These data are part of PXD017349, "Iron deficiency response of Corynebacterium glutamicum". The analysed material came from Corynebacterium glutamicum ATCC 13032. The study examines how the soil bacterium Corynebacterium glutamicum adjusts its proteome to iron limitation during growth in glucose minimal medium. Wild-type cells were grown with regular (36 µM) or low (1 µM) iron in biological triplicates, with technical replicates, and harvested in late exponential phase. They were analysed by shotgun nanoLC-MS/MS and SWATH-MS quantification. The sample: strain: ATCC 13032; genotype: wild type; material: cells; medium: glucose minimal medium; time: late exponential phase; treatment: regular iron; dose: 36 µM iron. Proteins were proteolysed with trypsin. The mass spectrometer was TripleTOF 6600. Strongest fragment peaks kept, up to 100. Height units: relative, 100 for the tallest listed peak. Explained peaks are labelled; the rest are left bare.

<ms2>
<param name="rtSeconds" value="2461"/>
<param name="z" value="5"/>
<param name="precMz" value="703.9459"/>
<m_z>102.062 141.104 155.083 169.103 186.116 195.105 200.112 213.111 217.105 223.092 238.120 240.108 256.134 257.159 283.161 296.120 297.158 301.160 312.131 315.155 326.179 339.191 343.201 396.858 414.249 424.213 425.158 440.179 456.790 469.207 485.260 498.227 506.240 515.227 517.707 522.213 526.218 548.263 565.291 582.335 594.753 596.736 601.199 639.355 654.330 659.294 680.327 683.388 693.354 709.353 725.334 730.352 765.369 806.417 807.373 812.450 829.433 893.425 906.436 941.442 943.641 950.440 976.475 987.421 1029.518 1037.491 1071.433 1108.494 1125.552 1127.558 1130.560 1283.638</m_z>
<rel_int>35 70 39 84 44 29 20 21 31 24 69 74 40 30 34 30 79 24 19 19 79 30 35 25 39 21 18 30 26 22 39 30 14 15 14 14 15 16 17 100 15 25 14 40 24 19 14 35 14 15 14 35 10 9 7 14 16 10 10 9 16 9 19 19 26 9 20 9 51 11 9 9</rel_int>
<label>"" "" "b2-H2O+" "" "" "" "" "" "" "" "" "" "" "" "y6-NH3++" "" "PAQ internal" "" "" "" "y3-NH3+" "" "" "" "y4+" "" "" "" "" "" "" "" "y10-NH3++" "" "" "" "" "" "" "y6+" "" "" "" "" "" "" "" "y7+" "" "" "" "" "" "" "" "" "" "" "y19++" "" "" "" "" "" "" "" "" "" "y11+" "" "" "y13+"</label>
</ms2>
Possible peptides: {"ATQPSAPVEQAQEAPAQTSTAPASAPSEETPAAPAR": "low, 60%"}
Precursor neutral mass: 3514.693 Da